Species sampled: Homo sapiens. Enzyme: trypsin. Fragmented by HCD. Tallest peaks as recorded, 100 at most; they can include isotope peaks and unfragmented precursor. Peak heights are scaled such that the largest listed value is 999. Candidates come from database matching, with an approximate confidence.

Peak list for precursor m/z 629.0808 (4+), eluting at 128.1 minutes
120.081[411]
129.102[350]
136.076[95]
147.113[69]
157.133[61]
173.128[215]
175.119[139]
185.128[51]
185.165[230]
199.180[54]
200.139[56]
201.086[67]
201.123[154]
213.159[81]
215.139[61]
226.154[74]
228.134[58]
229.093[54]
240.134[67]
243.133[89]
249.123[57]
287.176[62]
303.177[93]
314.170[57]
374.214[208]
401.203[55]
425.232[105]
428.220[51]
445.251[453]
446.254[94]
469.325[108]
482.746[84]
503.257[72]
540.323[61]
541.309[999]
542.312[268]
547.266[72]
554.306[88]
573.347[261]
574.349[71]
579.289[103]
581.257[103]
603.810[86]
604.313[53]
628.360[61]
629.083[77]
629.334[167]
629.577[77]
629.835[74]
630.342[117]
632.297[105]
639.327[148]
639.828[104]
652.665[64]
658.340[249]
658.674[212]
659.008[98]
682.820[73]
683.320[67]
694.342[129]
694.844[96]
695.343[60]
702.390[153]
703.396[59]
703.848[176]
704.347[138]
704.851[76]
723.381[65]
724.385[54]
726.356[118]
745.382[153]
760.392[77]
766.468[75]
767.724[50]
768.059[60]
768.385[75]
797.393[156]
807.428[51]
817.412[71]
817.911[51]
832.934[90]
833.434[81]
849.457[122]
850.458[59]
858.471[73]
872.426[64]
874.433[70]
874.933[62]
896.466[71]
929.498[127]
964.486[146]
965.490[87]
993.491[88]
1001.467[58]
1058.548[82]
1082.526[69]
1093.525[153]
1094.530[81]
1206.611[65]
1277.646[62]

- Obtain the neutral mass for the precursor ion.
  The m/z less the proton mass (1.00728), all multiplied by 4, is 2512.294 Da.

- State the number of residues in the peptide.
  Its length is 23 residues.

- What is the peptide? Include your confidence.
  LVGRDPKNNLEALEDFEKAAGAR
Conf.: firm
Runners-up: nothing close

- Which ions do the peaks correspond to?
  541.309 -> b5, 445.251 -> y5, 120.081 -> immonium F, 542.312 -> b5 isotope, 573.347 -> y6, 658.340 -> y18+++, 185.165 -> a2, 658.674 -> y18+++ isotope, 374.214 -> y4, 703.848 -> y13++, 629.334 -> parent++++ isotope, 702.390 -> y7, 1093.525 -> y10, 639.327 -> y12++, 964.486 -> y9, 175.119 -> y1, 704.347 -> y13++ isotope, 849.457 -> y8, 425.232 -> y8++, 639.828 -> y12++ isotope, 659.008 -> y18+++ 2nd isotope, 446.254 -> y5 isotope, 303.177 -> y3, 832.934 -> b15++, 243.133 -> int(LE), 965.490 -> y9 isotope, 603.810 -> y11++, 482.746 -> y9++, 1094.530 -> y10 isotope, 833.434 -> b15++ isotope, 213.159 -> b2, 760.392 -> y14++, 629.083 -> parent++++, 704.851 -> y13++ 2nd isotope, 226.154 -> int(PK), 547.266 -> y10++, 574.349 -> y6 isotope, 817.412 -> y15++, 874.433 -> y16++, 201.086 -> int(EA), 1206.611 -> y11, 874.933 -> y16++ isotope, 1277.646 -> y12, 287.176 -> y6++, 157.133 -> int(AL-CO), 215.139 -> int(LE-CO), 768.059 -> y21+++ isotope, 703.396 -> y7 isotope, 850.458 -> y8 isotope, 228.134 -> int(NL), 314.170 -> int(LEA), 200.139 -> int(KA), 229.093 -> int(NN), 604.313 -> y11++ isotope, 428.220 -> y5-NH3, 817.911 -> y15++ isotope, 185.128 -> int(AL), 767.724 -> y21+++

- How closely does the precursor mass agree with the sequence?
  The calculated m/z comes out at 629.0831, for an error of -3.7 ppm.